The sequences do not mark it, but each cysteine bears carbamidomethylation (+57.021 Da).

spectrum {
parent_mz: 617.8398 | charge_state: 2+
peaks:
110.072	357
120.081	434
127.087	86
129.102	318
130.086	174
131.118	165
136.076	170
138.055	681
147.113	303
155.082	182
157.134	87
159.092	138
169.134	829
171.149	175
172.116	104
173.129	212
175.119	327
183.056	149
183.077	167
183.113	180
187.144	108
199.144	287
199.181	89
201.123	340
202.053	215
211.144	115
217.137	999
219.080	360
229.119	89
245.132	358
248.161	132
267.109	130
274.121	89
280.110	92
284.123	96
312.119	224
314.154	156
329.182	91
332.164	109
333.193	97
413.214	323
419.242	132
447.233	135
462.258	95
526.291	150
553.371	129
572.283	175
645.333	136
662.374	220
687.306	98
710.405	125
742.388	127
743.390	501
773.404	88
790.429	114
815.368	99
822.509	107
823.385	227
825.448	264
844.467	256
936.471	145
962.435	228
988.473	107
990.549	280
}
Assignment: IMSLQSLDVTK
Confidence: near certain
Elemental formula: C53H95N13O18S; Calculated mass: 1233.6639 Da; Precursor error: +0.9 ppm; Intensity explained: 25%; Bond coverage: 7 of 10; Precursor neutral mass: 1233.665 Da; Order not fixed by the main ion series: I1-M2, S6-L7, D8-V9
Interpreted peaks:
147.11 y1+ +K
248.16 y2+ +T
462.26 y4+ +DV
662.37 y6+ +SL
790.43 y7+ +Q
990.55 y9+ +SL
245.13 b2+ +IM
332.16 b3+ +S
129.10 y1-H2O+
130.09 y1-NH3+
773.40 y7-NH3+
314.15 b3-H2O+
217.14 a2+
329.18 SLQ internal

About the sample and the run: Species in the dataset: Spodoptera frugiperda and Trichoplusia ni. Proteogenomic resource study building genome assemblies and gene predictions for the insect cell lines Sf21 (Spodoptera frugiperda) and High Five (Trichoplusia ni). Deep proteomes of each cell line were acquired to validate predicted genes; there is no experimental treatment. The sample: strain: Sf21; material: cells; extract: tryptic peptides, high pH reversed-phase prefractionated; method: MaxQuant Andromeda peak list, HCD FTMS. enzyme=trypsin. The software merged each recognised isotope cluster into one peak at charge 1.